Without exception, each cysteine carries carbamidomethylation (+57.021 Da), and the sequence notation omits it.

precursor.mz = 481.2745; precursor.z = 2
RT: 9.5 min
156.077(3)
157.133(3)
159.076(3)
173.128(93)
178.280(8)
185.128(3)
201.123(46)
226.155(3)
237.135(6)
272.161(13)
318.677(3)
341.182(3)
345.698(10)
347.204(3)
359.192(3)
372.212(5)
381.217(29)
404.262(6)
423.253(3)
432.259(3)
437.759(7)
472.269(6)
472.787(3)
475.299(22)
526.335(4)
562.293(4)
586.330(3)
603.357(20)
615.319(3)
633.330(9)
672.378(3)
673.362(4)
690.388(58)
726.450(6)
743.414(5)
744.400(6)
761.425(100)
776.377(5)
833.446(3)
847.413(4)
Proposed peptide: SLASQATRK, 99%
Mods: none
Chemical formula: C39H72N14O14
Calculated mass: 960.5352 Da
Matched intensity: 86%
Backbone bonds with an ion: 6 of 8
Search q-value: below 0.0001
Order not fixed by the main ion series: T7-K9
Interpreted peaks:
int(LA-CO) 157.133
int(AS) 159.076
a2+ 173.128
int(LA) 185.128
b2+ 201.123
b3+ 272.161
b4-H2O+ 341.182
y6++ 345.698
b4+ 359.192
y7-H2O++ 372.212
y7++ 381.217
y3+ 404.262
y8++ 437.759
prec-H2O++ 472.269
y4+ 475.299
y5-NH3+ 586.330
y5+ 603.357
y6-H2O+ 672.378
y6-NH3+ 673.362
y6+ 690.388
y7-H2O+ 743.414
y7-NH3+ 744.400
y7+ 761.425

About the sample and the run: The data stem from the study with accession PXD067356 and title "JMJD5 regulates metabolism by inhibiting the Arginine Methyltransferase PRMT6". Organisms in this study: Homo sapiens and Mus musculus. The sample: genotype: JMJD5 catalytically dead mutant. Protease used: trypsin. Instrument and fragmentation method: Orbitrap Fusion Lumos, HCD.